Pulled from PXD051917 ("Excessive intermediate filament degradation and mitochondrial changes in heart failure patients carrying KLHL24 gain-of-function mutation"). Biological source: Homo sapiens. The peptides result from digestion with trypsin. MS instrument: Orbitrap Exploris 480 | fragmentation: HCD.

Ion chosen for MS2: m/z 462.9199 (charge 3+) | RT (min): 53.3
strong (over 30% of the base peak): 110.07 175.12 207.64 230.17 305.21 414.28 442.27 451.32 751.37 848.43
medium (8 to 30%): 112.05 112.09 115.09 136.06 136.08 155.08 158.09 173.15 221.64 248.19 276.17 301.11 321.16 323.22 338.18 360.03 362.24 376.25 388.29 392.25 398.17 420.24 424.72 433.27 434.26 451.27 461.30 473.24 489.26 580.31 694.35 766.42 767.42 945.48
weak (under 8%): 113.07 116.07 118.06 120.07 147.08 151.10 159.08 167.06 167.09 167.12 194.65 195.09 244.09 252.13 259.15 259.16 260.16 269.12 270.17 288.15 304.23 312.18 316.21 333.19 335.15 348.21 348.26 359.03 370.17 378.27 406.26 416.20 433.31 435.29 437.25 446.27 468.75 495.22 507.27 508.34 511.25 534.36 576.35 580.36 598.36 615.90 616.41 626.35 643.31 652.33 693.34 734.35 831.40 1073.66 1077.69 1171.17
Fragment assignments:
mz,ion
110.07,immonium H
848.43,y7
442.27,b1
175.12,y1
305.21,cleaved tag
414.28,a1
751.37,y6
424.72,y7^2+
136.08,immonium Y
945.48,y8
158.09,y1-NH3
451.27,y3
221.64,b1^2+
398.17,int PGNE
112.09,immonium R-NH3
155.08,int PG
694.35,y5
321.16,y2-NH3
473.24,y8^2+
301.11,int GNE
338.18,y2
580.31,y4
831.40,y7-NH3
269.12,int PGN
511.25,int PGNEI
495.22,int PPGNE
468.75,b6^2+
734.35,y6-NH3
244.09,int NE
416.20,y7-NH3^2+
252.13,int PPG
270.17,b2^2+
Peptide call: [+304.2071]-HPPGNEIYR (prob. 99%)
Molecular formula: C56[13C]7H96N16[15N]2O17 | Calculated mass: 1385.7376 Da | Intensity explained: 54% | Protein match: Histone acetyltransferase KAT5 (KAT5, Q92993) | Position in protein: 287-295 | Organism: Homo sapiens | Observed mass: 1385.738 Da | Residues the ladder does not order: none